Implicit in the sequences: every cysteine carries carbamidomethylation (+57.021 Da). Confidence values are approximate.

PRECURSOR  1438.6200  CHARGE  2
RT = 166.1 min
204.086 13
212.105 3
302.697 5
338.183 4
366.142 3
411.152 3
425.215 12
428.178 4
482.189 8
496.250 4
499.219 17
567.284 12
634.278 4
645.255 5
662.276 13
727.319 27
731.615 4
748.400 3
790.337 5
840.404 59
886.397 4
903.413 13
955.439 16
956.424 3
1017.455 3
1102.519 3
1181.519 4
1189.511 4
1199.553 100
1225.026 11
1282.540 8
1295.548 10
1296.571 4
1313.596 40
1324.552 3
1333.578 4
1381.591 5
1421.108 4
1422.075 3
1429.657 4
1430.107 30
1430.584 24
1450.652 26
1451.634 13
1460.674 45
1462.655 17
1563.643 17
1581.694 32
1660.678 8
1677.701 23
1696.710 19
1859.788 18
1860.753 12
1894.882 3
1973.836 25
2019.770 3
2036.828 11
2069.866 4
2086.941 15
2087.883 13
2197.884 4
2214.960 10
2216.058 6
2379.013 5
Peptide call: NPTDAYQLNYDMHNPFDICAASYR
Chance of being right: 0.99
Runners-up: none in contention
Modified residues: only the fixed ones
Formula: C125H178N34O41S2
Calculated monoisotopic mass: 2875.2330 Da
Explained intensity: 77%
Protein's organism: Homo sapiens
Measured neutral mass: 2875.225 Da
Interpreted peaks: 338.18 = y2 | 425.22 = y3 | 496.25 = y4 | 567.28 = y5 | 727.32 = y6 | 840.40 = y7 | 955.44 = y8 | 1102.52 = y9 | 1199.55 = y10 | 1313.60 = y11 | 1450.65 = y12 | 1581.69 = y13 | 1696.71 = y14 | 1859.79 = y15 | 1973.84 = y16 | 2086.94 = y17 | 2214.96 = y18 | 1189.51 = y19²⁺ | 1225.03 = y20²⁺ | 1282.54 = y21²⁺ | 1381.59 = y23²⁺ | 212.11 = b2 | 428.18 = b4 | 499.22 = b5 | 662.28 = b6 | 790.34 = b7 | 903.41 = b8 | 1017.46 = b9 | 1295.55 = b11 | 1563.64 = b13 | 1677.70 = b14 | 2036.83 = b17 | 1181.52 = y10-H2O | 1296.57 = y11-NH3 | 2069.87 = y17-NH3 | 1324.55 = y22-NH3²⁺ | 411.15 = b4-NH3 | 482.19 = b5-NH3 | 645.26 = b6-NH3 | 886.40 = b8-NH3 | 1660.68 = b14-NH3 | 1430.11 = precursor-NH3²⁺

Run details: Sample from Homo sapiens. Protease used: trypsin. The fragmentation method was HCD.